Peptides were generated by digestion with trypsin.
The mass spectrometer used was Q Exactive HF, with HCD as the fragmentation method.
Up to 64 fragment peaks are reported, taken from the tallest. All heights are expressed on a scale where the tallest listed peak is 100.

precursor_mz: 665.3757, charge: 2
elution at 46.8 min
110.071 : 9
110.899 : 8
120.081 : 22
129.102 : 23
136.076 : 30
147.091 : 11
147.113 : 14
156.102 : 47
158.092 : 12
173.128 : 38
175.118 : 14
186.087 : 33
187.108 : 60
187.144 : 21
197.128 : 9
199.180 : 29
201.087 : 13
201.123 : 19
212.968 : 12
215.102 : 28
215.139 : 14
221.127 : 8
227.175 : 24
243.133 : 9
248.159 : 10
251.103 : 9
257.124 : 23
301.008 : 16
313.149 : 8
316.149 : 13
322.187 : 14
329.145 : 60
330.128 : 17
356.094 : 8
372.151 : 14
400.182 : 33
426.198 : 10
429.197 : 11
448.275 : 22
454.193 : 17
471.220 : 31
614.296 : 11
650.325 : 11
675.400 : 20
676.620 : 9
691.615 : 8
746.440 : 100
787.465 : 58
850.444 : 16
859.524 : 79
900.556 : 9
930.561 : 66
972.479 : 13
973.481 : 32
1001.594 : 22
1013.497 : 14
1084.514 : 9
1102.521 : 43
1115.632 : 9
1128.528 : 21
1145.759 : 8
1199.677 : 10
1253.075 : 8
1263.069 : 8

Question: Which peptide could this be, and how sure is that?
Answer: DVNAAIANIK[Lactyl]TK (confidence 90%)

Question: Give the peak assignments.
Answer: 147.113 [y1], 248.159 [y2], 448.275 [y3], 675.400 [y5], 746.440 [y6], 859.524 [y7], 930.561 [y8], 1001.594 [y9], 1115.632 [y10], 215.102 [b2], 329.145 [b3], 400.182 [b4], 471.220 [b5], 129.102 [y1-H2O], 454.193 [b5-NH3], 187.108 [a2], 158.092 [int NA-CO], 186.087 [int NA], 257.124 [int NAA]